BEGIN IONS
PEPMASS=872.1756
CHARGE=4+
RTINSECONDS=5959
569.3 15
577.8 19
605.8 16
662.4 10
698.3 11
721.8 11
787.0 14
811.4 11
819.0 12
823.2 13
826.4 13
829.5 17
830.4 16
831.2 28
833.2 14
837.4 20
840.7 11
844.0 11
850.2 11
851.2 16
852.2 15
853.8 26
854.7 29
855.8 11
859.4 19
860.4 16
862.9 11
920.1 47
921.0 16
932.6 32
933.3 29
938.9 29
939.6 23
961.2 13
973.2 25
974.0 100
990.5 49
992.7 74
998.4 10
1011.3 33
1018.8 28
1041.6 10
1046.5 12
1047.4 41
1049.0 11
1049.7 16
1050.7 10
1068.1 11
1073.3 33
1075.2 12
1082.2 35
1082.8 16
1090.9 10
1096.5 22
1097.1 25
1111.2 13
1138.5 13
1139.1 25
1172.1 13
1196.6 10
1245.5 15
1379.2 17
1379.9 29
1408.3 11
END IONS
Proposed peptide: unknown
Observed mass: 3484.673 Da

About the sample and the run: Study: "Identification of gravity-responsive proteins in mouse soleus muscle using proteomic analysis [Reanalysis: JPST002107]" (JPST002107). Organism: Mus musculus. The sample: strain: C57BL/6J; material: soleus muscle; treatment: hypergravity. The digesting enzyme was trypsin. Tandem mass spectra were obtained on LTQ Orbitrap Elite. Expect fragment mass errors of up to 0.5 m/z.